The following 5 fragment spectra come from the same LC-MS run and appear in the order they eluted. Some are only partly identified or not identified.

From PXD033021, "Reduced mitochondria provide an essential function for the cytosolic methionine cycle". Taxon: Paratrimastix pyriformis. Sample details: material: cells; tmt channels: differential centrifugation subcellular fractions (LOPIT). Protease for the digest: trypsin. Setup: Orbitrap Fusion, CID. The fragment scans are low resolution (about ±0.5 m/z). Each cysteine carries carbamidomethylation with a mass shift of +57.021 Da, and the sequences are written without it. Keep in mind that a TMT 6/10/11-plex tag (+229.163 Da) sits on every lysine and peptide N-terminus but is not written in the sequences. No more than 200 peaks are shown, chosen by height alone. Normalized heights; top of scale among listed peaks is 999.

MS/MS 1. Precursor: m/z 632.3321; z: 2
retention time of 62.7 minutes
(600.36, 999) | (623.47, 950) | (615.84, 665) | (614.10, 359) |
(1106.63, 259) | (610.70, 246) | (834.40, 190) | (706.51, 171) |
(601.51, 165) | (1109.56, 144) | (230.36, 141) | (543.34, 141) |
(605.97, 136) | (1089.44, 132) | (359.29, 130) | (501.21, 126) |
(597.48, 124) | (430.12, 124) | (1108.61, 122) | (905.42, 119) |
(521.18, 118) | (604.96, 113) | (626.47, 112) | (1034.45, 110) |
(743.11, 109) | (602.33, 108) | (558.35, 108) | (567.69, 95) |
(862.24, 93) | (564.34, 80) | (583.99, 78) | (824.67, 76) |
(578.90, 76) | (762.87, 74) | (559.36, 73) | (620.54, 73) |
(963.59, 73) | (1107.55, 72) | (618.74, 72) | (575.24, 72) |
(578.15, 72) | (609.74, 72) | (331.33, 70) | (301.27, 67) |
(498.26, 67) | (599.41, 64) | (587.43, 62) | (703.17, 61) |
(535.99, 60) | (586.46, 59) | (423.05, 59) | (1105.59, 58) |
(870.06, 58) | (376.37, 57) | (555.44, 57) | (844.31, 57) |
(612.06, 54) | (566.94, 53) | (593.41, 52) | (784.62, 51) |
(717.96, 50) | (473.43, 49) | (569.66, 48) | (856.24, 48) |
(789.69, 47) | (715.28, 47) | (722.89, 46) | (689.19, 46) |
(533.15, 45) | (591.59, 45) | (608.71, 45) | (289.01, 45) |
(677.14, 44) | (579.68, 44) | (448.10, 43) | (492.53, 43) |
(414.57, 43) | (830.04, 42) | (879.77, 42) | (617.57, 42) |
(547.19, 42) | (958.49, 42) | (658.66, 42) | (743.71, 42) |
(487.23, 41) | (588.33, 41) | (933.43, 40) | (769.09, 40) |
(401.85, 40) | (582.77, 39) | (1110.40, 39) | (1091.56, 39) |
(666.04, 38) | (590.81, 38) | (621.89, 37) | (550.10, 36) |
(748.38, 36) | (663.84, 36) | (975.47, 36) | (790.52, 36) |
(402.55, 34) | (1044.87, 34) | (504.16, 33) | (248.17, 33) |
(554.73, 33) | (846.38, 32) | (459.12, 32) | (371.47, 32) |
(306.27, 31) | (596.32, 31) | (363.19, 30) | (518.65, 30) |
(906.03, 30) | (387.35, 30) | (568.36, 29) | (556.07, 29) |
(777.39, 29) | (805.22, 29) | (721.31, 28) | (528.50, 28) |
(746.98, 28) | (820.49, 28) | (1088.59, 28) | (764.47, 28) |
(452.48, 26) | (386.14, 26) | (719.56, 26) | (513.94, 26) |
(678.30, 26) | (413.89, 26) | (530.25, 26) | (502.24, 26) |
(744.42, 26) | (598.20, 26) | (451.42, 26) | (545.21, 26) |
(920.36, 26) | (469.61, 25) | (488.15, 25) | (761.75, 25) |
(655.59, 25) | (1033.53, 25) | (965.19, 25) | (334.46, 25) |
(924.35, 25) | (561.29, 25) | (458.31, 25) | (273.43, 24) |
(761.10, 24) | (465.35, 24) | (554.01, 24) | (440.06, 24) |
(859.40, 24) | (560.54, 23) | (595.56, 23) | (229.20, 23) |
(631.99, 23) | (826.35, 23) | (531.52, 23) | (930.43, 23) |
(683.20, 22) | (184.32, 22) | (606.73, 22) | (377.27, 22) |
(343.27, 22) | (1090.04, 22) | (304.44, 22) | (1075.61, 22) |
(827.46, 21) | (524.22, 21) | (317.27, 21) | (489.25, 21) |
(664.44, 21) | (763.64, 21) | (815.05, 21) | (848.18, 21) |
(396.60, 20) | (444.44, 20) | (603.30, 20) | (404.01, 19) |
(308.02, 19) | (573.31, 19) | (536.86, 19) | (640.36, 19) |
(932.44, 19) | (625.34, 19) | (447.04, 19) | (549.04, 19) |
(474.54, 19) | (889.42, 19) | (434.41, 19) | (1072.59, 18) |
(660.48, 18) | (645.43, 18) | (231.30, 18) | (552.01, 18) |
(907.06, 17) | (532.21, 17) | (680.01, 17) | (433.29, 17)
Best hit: AEAIETNMR (prob. 90%)
Precursor mass error: +0.4 ppm | Explained intensity: 17% | Bonds covered: 6 of 8 | Protein: glutamate dehydrogenase [NAD(P)(+)] (PAPYR_5105, A0ABQ8UKU7) | Organism: Paratrimastix pyriformis
Fragment annotation:
430.12,b2
501.21,b3
502.24,b3 iso1
521.18,y4
596.32,b4-H2O
614.10,b4
623.47,prec-H2O 2+
826.35,b6-H2O
834.40,y7
958.49,b7
1089.44,b8

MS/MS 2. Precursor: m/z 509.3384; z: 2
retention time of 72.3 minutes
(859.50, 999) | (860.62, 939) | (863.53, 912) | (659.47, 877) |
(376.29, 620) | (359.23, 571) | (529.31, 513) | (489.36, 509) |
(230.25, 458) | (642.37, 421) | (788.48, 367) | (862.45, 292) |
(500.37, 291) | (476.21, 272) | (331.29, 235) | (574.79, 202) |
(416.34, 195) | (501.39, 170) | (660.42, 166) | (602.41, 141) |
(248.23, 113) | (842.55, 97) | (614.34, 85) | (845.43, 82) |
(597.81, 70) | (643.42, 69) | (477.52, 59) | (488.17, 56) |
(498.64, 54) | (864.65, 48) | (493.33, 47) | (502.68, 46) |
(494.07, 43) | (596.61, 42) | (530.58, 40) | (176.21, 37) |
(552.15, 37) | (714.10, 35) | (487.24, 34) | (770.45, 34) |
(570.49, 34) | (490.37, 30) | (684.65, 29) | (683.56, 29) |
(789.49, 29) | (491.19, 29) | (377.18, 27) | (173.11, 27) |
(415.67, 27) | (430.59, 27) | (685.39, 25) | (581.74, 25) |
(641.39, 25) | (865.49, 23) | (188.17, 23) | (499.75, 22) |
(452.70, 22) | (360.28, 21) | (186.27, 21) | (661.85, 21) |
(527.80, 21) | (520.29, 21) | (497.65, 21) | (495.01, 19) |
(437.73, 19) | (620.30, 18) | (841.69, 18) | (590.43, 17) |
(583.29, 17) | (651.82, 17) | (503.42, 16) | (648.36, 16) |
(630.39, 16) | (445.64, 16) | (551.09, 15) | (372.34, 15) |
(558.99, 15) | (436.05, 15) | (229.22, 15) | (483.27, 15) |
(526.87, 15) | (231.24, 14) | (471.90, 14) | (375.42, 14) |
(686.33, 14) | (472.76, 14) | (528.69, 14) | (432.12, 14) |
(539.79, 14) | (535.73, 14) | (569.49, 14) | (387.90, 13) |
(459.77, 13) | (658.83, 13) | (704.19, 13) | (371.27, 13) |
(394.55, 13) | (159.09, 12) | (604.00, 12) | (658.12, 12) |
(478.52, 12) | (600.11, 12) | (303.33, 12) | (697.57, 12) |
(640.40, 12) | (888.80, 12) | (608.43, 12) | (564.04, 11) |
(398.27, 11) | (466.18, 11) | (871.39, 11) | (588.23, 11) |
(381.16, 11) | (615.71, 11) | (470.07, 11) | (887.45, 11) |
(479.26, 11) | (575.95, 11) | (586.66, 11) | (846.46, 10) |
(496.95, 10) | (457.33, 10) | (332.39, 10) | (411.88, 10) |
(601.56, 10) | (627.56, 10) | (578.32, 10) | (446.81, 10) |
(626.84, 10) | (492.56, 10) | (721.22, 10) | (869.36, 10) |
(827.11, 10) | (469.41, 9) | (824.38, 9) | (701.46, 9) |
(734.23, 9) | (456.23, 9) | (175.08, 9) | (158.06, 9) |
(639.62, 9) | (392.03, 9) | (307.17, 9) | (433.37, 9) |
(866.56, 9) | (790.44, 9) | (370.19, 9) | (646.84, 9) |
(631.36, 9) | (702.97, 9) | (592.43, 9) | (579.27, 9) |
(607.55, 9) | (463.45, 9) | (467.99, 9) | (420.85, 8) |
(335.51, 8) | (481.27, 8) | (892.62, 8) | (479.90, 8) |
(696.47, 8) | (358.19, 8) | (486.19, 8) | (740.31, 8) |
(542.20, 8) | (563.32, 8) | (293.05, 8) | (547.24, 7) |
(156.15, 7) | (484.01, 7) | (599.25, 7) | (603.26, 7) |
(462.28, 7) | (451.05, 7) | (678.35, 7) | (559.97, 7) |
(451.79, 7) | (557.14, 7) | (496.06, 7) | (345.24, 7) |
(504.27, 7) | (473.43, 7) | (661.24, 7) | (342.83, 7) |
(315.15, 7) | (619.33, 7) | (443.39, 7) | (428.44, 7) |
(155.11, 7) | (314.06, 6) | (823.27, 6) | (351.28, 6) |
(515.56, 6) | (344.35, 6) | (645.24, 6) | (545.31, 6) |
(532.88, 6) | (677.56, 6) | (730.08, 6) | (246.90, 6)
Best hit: none found

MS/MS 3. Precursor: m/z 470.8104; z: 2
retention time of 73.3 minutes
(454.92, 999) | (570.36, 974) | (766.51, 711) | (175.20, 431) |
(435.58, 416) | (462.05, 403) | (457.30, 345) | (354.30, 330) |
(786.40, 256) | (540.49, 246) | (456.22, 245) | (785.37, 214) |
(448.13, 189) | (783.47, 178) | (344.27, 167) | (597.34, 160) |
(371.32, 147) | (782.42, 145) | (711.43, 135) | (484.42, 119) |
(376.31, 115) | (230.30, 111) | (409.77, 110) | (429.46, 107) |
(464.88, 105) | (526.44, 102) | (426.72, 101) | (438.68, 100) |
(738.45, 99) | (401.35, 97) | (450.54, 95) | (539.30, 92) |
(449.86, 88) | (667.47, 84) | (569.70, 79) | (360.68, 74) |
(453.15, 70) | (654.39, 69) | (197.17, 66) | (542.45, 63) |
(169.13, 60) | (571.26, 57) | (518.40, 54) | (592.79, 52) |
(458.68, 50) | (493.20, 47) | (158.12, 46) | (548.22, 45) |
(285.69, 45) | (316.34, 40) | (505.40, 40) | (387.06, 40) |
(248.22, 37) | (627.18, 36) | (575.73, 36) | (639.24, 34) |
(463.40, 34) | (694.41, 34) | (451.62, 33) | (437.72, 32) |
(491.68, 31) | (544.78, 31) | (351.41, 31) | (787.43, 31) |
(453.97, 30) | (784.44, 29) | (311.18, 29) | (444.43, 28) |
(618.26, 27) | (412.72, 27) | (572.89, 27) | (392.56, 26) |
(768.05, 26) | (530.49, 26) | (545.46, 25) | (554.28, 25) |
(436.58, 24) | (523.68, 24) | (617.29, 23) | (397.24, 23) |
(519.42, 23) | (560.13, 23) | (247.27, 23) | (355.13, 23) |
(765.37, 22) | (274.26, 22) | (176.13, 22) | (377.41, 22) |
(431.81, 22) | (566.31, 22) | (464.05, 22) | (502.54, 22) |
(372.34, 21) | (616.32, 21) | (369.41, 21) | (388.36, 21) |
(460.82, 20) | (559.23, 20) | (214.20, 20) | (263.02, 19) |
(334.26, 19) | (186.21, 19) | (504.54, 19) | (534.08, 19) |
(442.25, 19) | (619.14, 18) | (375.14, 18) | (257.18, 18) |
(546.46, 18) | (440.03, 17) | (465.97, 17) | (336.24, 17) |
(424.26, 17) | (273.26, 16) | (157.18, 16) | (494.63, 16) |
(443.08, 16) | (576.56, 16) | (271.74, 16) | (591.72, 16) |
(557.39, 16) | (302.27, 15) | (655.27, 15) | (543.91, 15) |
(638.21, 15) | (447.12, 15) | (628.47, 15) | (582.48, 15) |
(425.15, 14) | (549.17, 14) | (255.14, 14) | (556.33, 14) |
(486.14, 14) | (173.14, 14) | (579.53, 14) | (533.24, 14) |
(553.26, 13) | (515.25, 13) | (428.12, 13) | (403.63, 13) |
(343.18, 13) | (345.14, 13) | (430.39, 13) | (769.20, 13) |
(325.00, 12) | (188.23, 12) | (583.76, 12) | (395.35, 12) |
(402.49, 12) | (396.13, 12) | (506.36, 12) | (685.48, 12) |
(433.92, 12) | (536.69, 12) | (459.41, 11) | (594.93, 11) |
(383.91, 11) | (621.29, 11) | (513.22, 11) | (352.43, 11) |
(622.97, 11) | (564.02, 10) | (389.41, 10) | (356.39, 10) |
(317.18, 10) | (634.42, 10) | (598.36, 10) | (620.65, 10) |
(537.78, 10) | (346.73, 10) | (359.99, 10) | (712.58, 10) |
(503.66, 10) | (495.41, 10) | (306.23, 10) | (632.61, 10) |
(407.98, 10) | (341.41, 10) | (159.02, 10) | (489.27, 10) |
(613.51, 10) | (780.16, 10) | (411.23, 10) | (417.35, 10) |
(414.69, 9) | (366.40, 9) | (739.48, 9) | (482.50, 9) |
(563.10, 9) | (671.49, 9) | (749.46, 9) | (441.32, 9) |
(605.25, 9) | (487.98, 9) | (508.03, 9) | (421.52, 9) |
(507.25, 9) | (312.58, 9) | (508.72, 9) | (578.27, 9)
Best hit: GGLLPVR (prob. 35%); else GGLLVPR (prob. 15%)
Fragment annotation for the first candidate:
158.12,y1-NH3
175.20,y1
274.26,y2
316.34,a2
344.27,b2
371.32,y3
372.34,y3 iso1
429.46,a3
457.30,b3
462.05,prec-H2O 2+
484.42,y4
570.36,b4
571.26,b4 iso1
597.34,y5
598.36,y5 iso1
654.39,y6
655.27,y6 iso1
667.47,b5
766.51,b6

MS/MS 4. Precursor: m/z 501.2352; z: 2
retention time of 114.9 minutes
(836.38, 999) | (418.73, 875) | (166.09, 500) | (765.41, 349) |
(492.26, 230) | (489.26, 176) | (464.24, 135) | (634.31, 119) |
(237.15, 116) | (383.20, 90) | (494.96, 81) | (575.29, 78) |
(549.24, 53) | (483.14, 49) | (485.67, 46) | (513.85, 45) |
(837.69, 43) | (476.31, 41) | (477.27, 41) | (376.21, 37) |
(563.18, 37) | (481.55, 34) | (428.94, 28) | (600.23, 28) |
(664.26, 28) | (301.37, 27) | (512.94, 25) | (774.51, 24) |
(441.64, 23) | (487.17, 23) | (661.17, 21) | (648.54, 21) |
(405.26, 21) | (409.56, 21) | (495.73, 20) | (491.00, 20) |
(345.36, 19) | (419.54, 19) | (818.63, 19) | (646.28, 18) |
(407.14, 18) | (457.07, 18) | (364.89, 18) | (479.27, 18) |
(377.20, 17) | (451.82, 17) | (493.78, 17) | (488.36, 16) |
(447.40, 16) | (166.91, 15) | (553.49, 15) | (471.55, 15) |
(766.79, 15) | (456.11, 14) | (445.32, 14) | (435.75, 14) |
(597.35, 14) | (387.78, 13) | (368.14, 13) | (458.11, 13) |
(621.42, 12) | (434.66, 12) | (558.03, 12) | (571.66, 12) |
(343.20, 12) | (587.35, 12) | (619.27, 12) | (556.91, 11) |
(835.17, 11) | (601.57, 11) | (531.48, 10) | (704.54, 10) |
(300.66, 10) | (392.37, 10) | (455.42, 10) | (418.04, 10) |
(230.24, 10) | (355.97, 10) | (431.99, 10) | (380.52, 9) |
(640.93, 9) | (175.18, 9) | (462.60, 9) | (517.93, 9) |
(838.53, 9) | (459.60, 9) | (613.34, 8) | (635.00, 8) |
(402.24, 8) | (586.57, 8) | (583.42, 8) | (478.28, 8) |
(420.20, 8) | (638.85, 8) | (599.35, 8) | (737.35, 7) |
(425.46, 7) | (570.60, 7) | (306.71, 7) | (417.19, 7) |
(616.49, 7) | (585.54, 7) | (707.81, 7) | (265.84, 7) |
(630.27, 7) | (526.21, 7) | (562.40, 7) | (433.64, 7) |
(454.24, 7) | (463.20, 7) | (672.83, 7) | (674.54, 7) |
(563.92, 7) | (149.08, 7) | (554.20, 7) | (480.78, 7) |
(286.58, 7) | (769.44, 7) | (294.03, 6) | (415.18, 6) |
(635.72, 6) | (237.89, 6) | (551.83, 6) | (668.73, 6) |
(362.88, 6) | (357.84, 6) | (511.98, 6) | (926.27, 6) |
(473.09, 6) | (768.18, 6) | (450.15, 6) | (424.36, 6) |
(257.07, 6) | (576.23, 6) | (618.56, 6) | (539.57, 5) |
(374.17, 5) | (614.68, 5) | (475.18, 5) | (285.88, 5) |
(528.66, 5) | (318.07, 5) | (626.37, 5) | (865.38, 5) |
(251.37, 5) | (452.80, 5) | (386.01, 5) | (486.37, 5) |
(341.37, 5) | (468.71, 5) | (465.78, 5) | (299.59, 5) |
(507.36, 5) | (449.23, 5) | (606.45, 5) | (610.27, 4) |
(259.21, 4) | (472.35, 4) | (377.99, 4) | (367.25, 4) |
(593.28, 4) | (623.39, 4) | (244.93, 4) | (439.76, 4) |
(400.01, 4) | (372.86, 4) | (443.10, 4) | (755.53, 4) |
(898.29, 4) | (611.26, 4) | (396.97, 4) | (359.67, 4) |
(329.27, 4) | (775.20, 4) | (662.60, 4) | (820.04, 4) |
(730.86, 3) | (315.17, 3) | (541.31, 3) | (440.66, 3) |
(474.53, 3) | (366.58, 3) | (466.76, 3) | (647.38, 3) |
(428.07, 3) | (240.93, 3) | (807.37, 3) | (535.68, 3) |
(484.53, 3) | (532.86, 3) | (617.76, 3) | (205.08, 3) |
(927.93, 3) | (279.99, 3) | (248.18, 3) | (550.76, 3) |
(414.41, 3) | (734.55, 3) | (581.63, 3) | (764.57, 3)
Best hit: not identified

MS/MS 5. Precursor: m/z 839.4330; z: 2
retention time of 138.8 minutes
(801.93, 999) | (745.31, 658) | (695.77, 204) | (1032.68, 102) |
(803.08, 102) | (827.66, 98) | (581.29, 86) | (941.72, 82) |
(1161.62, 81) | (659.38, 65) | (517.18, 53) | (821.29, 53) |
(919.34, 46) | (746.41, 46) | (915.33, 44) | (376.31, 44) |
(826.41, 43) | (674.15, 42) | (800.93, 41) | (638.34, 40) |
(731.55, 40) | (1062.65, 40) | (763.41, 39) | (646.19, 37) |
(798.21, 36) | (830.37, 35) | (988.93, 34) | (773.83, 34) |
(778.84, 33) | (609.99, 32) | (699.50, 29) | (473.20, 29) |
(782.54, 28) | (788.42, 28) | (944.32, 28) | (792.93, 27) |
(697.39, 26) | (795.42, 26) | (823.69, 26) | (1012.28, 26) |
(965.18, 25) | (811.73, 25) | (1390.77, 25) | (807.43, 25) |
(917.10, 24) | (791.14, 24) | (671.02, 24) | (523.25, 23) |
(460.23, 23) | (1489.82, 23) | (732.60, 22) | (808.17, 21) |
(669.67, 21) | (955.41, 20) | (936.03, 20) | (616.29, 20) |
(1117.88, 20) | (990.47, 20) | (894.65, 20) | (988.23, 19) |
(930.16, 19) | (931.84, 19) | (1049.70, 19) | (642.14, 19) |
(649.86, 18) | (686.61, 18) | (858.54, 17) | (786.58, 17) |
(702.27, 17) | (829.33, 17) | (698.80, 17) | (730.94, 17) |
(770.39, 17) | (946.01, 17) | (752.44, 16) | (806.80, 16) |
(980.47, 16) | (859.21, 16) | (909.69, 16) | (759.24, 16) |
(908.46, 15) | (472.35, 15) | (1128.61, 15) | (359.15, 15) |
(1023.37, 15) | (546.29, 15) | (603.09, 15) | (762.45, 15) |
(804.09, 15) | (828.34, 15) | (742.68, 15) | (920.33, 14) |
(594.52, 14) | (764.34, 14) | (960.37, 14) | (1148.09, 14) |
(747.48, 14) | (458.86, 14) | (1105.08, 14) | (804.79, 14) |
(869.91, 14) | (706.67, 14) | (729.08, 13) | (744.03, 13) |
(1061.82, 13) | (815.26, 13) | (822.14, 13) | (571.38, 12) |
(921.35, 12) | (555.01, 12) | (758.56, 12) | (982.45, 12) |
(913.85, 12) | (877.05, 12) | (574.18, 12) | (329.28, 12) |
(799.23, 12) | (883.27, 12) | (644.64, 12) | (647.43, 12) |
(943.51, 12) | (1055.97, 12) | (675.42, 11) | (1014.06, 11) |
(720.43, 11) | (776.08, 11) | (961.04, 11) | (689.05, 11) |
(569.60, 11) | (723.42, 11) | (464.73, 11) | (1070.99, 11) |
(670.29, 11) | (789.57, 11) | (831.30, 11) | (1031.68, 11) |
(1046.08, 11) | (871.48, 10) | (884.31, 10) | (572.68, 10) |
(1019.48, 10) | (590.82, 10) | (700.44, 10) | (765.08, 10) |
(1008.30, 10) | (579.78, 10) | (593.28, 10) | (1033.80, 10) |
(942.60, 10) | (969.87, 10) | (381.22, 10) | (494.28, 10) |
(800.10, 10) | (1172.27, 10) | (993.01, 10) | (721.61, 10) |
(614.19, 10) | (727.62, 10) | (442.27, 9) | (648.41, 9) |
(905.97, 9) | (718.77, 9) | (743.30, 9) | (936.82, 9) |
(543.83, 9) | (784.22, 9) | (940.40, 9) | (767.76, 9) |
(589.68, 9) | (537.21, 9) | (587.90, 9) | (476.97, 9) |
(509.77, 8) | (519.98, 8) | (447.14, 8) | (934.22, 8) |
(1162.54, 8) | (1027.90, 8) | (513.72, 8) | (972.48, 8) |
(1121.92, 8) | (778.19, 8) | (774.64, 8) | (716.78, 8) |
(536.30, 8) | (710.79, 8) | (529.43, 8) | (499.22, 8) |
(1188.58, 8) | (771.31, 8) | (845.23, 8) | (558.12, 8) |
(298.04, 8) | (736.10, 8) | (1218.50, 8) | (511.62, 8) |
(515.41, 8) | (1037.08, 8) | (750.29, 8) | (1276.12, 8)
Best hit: QSTIEMLEGGDVIG (prob. 90%)
Precursor mass error: +1.2 ppm | Explained intensity: 10% | Bonds covered: 8 of 13 | Protein: TLDc domain-containing protein (PAPYR_4056, A0ABQ8UNV9) | Organism: Paratrimastix pyriformis
Fragment annotation:
460.23,y5
517.18,y6
646.19,y7
659.38,b4
788.42,b5
789.57,b5 iso1
830.37,prec-H2O 2+
919.34,b6
920.33,b6 iso1
1032.68,b7
1033.80,b7 iso1
1161.62,b8
1162.54,b8 iso1
1390.77,b11
1489.82,b12